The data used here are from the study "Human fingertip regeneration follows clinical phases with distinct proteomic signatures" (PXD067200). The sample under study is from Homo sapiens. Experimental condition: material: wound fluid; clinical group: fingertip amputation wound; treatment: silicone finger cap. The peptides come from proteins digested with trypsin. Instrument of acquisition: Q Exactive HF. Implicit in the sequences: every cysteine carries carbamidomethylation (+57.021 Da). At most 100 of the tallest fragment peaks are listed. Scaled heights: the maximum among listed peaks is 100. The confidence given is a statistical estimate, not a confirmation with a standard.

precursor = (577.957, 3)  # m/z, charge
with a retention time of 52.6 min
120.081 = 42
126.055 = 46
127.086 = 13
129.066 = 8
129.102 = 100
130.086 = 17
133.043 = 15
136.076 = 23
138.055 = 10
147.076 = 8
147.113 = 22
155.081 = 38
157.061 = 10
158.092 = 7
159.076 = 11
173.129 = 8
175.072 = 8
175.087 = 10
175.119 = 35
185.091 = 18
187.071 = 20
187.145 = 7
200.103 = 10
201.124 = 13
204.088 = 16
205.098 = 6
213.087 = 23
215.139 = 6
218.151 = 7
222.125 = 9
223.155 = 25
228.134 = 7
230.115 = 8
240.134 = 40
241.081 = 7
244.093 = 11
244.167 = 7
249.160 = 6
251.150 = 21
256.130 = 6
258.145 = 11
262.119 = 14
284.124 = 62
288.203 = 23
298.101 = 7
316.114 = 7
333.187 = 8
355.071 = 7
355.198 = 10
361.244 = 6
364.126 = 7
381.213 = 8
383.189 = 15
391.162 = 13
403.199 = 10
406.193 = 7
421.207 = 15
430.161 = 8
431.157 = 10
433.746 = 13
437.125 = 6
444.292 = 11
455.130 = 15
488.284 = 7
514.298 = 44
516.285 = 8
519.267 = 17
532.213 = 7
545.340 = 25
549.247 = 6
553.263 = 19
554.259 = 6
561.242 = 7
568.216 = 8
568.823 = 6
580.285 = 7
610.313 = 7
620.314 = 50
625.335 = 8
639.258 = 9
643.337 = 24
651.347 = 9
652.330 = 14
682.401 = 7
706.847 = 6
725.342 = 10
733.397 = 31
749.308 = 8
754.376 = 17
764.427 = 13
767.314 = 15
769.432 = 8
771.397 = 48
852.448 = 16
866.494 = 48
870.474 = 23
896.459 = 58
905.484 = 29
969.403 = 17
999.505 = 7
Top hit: (ac)-DCHLAQVPSHTVVAR
ID confidence: speculative, 30%
Fragment ions:
ion	m/z
y8	866.494
y1	175.119
y5	545.340
b6	767.314
b3	455.130
C(cam) immonium	133.043
y8(2+)	433.746
y4	444.292
b5	639.258
y6-NH3(2+)	333.187
b6-H2O	749.308
b4	568.216
y7	769.432
y1-NH3	158.092
y6	682.401
b3-H2O	437.125